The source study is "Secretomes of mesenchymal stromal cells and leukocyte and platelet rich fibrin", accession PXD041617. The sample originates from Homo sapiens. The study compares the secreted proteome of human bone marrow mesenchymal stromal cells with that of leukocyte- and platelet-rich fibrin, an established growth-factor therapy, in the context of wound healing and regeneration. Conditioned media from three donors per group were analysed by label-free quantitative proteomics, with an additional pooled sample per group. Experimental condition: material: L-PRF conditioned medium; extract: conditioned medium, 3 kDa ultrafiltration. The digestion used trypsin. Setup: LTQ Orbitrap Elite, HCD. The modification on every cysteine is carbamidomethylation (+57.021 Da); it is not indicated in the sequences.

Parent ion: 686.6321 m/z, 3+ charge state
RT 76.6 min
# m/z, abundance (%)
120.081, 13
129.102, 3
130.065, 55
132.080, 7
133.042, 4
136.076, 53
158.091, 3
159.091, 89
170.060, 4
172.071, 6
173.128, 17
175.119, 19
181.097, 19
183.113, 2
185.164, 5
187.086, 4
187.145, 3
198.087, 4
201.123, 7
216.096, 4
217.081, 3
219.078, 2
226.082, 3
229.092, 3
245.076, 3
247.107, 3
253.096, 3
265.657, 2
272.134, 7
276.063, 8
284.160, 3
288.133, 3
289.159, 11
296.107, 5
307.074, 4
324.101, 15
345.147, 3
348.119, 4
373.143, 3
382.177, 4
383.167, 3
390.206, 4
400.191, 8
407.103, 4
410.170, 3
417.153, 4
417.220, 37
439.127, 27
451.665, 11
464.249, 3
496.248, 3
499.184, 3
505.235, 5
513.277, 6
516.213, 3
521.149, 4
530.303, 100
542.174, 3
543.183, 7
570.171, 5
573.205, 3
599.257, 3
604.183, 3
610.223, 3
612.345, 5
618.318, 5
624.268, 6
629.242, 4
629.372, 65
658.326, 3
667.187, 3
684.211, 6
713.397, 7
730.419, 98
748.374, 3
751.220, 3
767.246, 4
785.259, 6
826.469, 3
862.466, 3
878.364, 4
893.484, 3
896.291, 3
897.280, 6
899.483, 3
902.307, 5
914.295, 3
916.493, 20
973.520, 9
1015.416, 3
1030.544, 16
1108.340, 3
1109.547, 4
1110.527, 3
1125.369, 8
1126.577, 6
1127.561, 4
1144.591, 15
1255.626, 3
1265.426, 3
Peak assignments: y1 +R = 175.119, y2 +N = 289.159, y3 +Q = 417.220, y4 +I = 530.303, y4(2+) = 265.657, y5 +V = 629.372, y6 +T = 730.419, y7 +W = 916.493, y8 +G = 973.520, y9 +G = 1030.544, y10 +N = 1144.591, b2 +YC = 324.101, b3 +D = 439.127, b4 +M = 570.171, b5 +N = 684.211, b6 +T = 785.259, b7 +E = 914.295, y1-NH3 = 158.091, y2-NH3 = 272.134, y3-NH3 = 400.191, y4-NH3 = 513.277, y5-NH3 = 612.345, y6-NH3 = 713.397, y10-H2O = 1126.577, y10-NH3 = 1127.561, y11-H2O = 1255.626, b5-NH3 = 667.187, b6-H2O = 767.246, b7-H2O = 896.291, b7-NH3 = 897.280, b10-NH3 = 1125.369, a2 = 296.107, a4 = 542.174, int(NG) = 172.071, int(TV-CO) = 173.128, int(TV-H2O) = 183.113, int(NT-H2O) = 198.087, int(TV) = 201.123, int(NT) = 216.096, int(NGG) = 229.092, int(CD) = 276.063, int(WT) = 288.133, int(CDM) = 407.103, int(CDMN) = 521.149, C(cam) immonium = 133.042, Y immonium = 136.076, W immonium = 159.091
Best match: YCDMNTENGGWTVIQNR, confident, 99%
PTMs: only the fixed ones | Chemical formula: C85H128N26O30S2 | Theoretical neutral mass: 2056.8731 Da | Mass error: +0.7 ppm | Matched intensity: 73% | Backbone bonds with an ion: 15 of 16 | Observed mass: 2056.874 Da | Peptide ends: one end was not made by the enzyme | Residues whose order the peaks leave open: Y1-C2